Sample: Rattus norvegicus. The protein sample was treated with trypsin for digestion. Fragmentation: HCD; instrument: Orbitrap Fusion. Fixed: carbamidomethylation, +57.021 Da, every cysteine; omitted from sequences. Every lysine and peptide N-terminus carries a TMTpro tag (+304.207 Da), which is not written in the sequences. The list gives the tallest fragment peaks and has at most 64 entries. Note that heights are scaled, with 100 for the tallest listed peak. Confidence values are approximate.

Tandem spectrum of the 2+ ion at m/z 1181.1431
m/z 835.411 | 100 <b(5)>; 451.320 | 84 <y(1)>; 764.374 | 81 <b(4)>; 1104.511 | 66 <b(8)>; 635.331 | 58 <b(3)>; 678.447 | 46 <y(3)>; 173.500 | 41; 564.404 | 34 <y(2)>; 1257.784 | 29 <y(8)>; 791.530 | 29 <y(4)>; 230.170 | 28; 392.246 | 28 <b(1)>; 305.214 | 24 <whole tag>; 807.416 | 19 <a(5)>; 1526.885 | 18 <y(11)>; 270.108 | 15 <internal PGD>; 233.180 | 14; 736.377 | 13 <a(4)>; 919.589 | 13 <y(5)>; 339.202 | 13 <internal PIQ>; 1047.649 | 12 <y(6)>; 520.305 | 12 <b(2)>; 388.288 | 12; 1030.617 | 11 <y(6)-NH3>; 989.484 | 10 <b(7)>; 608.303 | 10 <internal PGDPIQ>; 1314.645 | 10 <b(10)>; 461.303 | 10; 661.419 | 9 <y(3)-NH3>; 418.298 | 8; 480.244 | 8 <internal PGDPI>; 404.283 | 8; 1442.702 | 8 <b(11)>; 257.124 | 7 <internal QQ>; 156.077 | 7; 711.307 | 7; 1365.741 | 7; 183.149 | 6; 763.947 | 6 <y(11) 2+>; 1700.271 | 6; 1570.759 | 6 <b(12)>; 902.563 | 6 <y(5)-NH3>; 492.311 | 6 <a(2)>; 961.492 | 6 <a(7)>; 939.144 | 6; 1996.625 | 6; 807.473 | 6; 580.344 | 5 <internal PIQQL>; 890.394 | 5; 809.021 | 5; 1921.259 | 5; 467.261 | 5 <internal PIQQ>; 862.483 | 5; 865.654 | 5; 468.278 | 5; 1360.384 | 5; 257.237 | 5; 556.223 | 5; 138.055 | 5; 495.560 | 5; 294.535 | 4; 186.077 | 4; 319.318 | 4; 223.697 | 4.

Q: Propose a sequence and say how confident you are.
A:
1) SQDEAPGDPIQQLNLK [firm]

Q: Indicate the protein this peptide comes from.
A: FERM domain containing kindlin 3 (Fermt3, B2GVB9), residues 386 to 401.

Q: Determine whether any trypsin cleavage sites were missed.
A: Zero.

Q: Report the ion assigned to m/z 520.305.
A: For m/z 520.305, the assignment is b(2): the first 2 residues (SQ), charge 1+.

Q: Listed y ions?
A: y1, y2, y3, y4, y5, y6, y8 and y11.